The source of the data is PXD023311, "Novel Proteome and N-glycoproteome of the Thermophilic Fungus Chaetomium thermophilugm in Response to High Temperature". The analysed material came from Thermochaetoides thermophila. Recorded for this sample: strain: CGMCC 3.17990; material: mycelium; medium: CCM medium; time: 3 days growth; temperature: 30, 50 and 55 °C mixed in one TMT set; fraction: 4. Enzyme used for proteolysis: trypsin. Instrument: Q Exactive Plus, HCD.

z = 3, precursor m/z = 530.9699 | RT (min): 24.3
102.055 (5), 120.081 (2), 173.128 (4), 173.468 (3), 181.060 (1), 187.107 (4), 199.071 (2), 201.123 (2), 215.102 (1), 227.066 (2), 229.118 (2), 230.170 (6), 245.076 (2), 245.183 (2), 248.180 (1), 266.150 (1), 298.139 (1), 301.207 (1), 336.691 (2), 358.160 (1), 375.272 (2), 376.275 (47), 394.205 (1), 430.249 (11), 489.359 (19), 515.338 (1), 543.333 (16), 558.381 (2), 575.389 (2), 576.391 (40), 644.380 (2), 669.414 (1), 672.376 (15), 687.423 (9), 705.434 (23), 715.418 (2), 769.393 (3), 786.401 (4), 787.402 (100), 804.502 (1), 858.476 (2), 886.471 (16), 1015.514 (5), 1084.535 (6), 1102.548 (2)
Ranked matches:
- (+229.16)-AELEDVESLK(+229.16): 99%
Elemental formula: C64[13C]8H121N13[15N]2O24
Calculated monoisotopic mass: 1589.8918 Da
Explained intensity: 93%
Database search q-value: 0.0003
Source protein: NmrA-like domain-containing protein (CTHT_0072310, G0SFV9)
Location: 63-72
Organism: Chaetomium thermophilum
Residues whose order the peaks leave open: none
Peaks accounted for: 376.275 -> y1, 489.359 -> y2, 245.183 -> y2^2+, 576.391 -> y3, 705.434 -> y4, 804.502 -> y5, 301.207 -> b1, 430.249 -> b2, 543.333 -> b3, 672.376 -> b4, 787.402 -> b5, 886.471 -> b6, 1015.514 -> b7, 1102.548 -> b8, 558.381 -> y3-18, 687.423 -> y4-18, 769.393 -> b5-18, 1084.535 -> b8-18, 515.338 -> a3, 644.380 -> a4, 858.476 -> a6, 173.128 -> int. SL-28, 187.107 -> int. DV-28, 201.123 -> int. SL, 215.102 -> int. DV, 227.066 -> int. ED-18, 229.118 -> int. VE, 245.076 -> int. ED, 358.160 -> int. LED, 102.055 -> imm E, 230.170 -> intact tag